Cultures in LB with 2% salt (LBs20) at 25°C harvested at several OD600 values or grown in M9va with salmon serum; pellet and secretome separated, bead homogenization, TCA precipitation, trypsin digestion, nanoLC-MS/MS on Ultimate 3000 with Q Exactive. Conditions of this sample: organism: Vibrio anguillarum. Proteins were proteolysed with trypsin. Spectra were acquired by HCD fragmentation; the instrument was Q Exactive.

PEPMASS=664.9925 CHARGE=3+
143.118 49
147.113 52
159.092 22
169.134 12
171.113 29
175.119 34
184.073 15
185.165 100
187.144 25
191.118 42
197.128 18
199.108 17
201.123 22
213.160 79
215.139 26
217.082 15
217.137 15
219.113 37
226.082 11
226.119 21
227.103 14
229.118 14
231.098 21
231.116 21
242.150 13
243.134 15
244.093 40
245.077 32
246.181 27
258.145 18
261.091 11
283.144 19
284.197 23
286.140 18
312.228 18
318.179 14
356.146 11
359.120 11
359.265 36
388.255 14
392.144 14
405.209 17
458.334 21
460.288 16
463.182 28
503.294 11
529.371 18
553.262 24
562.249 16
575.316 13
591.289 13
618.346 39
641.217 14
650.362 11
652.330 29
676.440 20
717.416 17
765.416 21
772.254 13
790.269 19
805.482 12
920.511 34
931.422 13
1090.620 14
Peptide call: AGDADGDGMLGLDEFAVLVK
Confidence in the match: 0.50
Not ruled out: AGDADGDGMIGIDEFAVLVK [0.50]
The I/L forms fit the peaks equally well.
Precursor neutral mass: 1991.956 Da
Ion assignments for the first candidate:
* 147.113 = y(1)
* 246.181 = y(2)
* 359.265 = y(3)
* 458.334 = y(4)
* 529.371 = y(5)
* 676.440 = y(6)
* 805.482 = y(7)
* 920.511 = y(8)
* 1090.620 = y(10)
* 244.093 = b(3)
* 790.269 = b(9)
* 226.082 = b(3)-H2O
* 641.217 = b(8)-H2O
* 772.254 = b(9)-H2O
* 284.197 = LGL internal
* 286.140 = GLD internal
* 312.228 = VLV internal
* 318.179 = FAV internal
* 359.120 = GDAD internal
* 392.144 = DEF internal
* 463.182 = DEFA internal